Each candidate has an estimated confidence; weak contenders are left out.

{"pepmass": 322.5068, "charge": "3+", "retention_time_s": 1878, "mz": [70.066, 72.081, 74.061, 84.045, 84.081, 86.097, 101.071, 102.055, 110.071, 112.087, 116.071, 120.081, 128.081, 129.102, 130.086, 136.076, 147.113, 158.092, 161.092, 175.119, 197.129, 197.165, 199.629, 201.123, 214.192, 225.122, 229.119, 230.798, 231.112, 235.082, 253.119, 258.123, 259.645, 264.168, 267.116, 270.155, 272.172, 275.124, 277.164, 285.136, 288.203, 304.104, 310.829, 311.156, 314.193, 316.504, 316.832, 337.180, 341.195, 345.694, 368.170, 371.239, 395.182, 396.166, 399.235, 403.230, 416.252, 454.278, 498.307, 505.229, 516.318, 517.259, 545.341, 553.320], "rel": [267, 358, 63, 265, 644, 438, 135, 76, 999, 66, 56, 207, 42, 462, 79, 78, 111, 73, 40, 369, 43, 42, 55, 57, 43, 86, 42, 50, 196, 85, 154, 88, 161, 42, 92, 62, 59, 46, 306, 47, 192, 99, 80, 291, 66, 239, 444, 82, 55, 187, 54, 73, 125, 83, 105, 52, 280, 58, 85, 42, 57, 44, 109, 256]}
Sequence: QFHHQLR (near certain, 98%)
PTMs: none | Formula: C43H64N16O10 | Precursor error: -0.6 ppm | Bond coverage: 4 of 6 | Neutral mass: 964.499 Da | Residues the ladder does not order: Q1-F2, H4-Q5
Interpreted peaks:
- 110.071: imm(H)
- 316.832: prec-NH3³⁺
- 86.097: imm(L/I)
- 175.119: y1
- 277.164: y4²⁺
- 84.045: imm(Q-NH3)
- 553.320: y4
- 316.504: prec-H2O³⁺
- 120.081: imm(F)
- 288.203: y2
- 345.694: y5²⁺
- 101.071: a1
- 395.182: b3-H2O
- 399.235: y3-NH3
- 267.116: b4-NH3²⁺
- 258.123: b2-H2O
- 396.166: b3-NH3
- 337.180: y5-NH3²⁺
- 158.092: y1-NH3
- 112.087: imm(R-NH3)
- 230.798: y5³⁺
- 285.136: int FH
- 275.124: int HH

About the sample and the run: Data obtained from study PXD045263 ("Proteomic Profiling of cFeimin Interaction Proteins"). Sample organism: Homo sapiens. Sample details: strain: HSkMC; material: skeletal muscle cells; genotype: overexpression of Flag-tagged cFeimin; treatment: adenoviral infection; bait Flag-cFeimin; time: 48 h differentiation; extract: anti-Flag (DYKDDDK) agarose pull-down; fraction: gel region 75-150 kDa. Digestion protease: trypsin. Instrument used: Orbitrap Fusion. Fragmentation used: HCD.